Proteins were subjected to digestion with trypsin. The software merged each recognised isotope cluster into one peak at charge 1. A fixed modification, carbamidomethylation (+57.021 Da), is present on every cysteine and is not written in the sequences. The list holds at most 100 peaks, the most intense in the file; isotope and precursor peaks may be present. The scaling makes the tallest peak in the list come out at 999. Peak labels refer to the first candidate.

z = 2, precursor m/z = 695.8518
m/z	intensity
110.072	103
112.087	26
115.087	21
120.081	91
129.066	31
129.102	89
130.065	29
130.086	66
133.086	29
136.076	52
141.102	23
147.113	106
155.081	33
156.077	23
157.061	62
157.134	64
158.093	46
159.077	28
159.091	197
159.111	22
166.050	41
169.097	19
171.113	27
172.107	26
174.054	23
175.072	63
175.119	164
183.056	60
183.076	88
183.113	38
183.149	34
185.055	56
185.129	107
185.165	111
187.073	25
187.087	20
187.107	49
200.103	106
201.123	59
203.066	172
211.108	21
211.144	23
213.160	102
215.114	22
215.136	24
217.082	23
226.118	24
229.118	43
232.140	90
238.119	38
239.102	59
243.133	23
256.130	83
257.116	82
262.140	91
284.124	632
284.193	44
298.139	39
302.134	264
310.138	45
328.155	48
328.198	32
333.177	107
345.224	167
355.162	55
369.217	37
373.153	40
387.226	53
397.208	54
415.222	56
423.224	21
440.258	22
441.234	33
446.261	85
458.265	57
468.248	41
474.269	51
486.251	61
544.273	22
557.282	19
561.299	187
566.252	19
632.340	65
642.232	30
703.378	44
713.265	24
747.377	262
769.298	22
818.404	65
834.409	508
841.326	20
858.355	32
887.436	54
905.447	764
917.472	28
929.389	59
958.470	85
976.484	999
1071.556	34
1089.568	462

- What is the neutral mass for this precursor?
  Neutral mass = 2 × (m/z − 1.00728) = 1389.689 Da.

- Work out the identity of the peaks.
  175.12: y1+; 232.14: y2+; 345.22: y3+; 474.27: y4+; 561.30: y5+; 747.38: y6+; 834.41: y7+; 905.45: y8+; 976.48: y9+; 1089.57: y10+; 203.07: b2+; 302.13: b3+; 415.22: b4+; 486.25: b5+; 158.09: y1-NH3+; 215.11: y2-NH3+; 328.20: y3-NH3+; 544.27: y5-NH3+; 887.44: y8-H2O+; 958.47: y9-H2O+; 1071.56: y10-H2O+; 185.06: b2-H2O+; 284.12: b3-H2O+; 397.21: b4-H2O+; 468.25: b5-H2O+; 175.07: a2+; 387.23: a4+; 157.13: internal-LA-CO; 159.08: internal-AS; 159.11: internal-SV-CO; 169.10: internal-SV-H2O; 171.11: internal-LG; 185.13: internal-LA; 185.17: internal-VL-CO; 187.11: internal-SV; 213.16: internal-VL; 217.08: internal-SE; 243.13: internal-EL; 112.09: imm. R-NH3; 159.09: imm. W

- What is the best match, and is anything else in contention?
    N[+0.9840]SVLAASWSELGR (high, 99%)